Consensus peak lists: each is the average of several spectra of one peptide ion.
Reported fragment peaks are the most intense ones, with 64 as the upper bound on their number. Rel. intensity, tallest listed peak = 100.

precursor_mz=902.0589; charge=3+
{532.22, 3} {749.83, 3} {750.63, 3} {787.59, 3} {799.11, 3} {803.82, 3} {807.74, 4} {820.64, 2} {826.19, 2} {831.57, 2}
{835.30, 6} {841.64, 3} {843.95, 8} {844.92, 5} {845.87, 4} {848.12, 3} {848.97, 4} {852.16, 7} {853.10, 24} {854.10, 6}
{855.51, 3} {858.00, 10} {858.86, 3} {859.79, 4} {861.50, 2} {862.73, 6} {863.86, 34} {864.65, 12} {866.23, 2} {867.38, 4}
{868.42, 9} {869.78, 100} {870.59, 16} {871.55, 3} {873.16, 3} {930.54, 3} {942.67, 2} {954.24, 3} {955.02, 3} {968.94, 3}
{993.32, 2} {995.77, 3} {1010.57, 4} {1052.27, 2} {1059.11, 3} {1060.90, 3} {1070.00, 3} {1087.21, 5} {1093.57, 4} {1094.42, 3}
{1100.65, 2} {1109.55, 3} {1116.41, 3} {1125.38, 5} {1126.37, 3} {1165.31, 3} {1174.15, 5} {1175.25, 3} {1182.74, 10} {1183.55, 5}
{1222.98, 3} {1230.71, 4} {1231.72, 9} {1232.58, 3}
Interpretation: NKDETYEIDS(+79.97)TVENDSHDGSLKK [65%] / NKDETYEIDST(+79.97)VENDSHDGSLKK [30%]
Localization is not certain.
Fragment annotation (top candidate):
{532.22, 3} [none] {749.83, 3} [none] {750.63, 3} [none] {787.59, 3} [none] {799.11, 3} [none] {803.82, 3} [none] {807.74, 4} [none] {820.64, 2} [none] {826.19, 2} [none] {831.57, 2} [none]
{835.30, 6} [none] {841.64, 3} [none] {843.95, 8} [none] {844.92, 5} [none] {845.87, 4} [none] {848.12, 3} [none] {848.97, 4} [none] {852.16, 7} [none] {853.10, 24} [none] {854.10, 6} [none]
{855.51, 3} [none] {858.00, 10} [none] {858.86, 3} [none] {859.79, 4} [none] {861.50, 2} [none] {862.73, 6} [none] {863.86, 34} [y16-H3PO4++] {864.65, 12} [none] {866.23, 2} [none] {867.38, 4} [none]
{868.42, 9} [b15-H3PO4++] {869.78, 100} [parent-H3PO4+++] {870.59, 16} [none] {871.55, 3} [none] {873.16, 3} [none] {930.54, 3} [none] {942.67, 2} [none] {954.24, 3} [none] {955.02, 3} [none] {968.94, 3} [none]
{993.32, 2} [b8] {995.77, 3} [none] {1010.57, 4} [none] {1052.27, 2} [none] {1059.11, 3} [none] {1060.90, 3} [none] {1070.00, 3} [none] {1087.21, 5} [none] {1093.57, 4} [none] {1094.42, 3} [none]
{1100.65, 2} [none] {1109.55, 3} [none] {1116.41, 3} [none] {1125.38, 5} [none] {1126.37, 3} [none] {1165.31, 3} [none] {1174.15, 5} [none] {1175.25, 3} [none] {1182.74, 10} [y21-H3PO4++] {1183.55, 5} [none]
{1222.98, 3} [none] {1230.71, 4} [b22-H3PO4++] {1231.72, 9} [y21++] {1232.58, 3} [none]

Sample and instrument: The sample under study is from Plasmodium falciparum. Dissociation method: CID. Fragment tolerance: 0.5 m/z.